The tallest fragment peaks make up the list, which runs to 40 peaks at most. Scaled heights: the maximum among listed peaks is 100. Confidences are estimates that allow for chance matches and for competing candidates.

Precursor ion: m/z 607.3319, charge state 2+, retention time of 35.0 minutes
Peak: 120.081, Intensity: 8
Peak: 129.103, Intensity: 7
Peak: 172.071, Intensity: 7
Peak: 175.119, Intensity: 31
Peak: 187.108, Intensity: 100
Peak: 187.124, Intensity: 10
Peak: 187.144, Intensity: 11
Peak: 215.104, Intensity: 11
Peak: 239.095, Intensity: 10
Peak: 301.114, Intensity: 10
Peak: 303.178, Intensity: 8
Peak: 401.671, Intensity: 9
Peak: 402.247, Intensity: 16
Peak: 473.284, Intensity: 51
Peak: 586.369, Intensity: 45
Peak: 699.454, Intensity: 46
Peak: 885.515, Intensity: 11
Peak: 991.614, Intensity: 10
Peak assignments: 175.12 [y(1) +R]; 303.18 [y(2) +Q]; 402.25 [y(3) +V]; 473.28 [y(4) +A]; 586.37 [y(5) +I]; 699.45 [y(6) +L]; 885.52 [y(8) +GE]; 215.10 [b(2) +DV]; 187.11 [a(2)]; 172.07 [NG internal]; 301.11 [NGE internal]
Suggested sequence: DVNGELIAVQR
Match probability: 99%
Alternative assignments: none in contention
Modifications: none
Formula: C51H88N16O18
Monoisotopic mass: 1212.6463 Da
Backbone bonds with an ion: 8 of 10
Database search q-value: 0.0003
Protein match: DNA repair protein RAD50 (RAD50, Q92878)
Location: 88-98
Organism: Homo sapiens
Measured neutral mass: 1212.649 Da
Order not fixed by the main ion series: D1-V2, G4-E5

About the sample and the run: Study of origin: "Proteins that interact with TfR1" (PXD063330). organism=Homo sapiens. Experimental condition: material: cell lysate immunoprecipitate; genotype: stable Flag-TfR1 expression; treatment: anti-Flag pull-down (bait Flag-TfR1); extract: anti-Flag immunoprecipitation, gel-excised tryptic digest. The protease here was trypsin. Peptides were fragmented with HCD and the spectra were recorded on Q Exactive.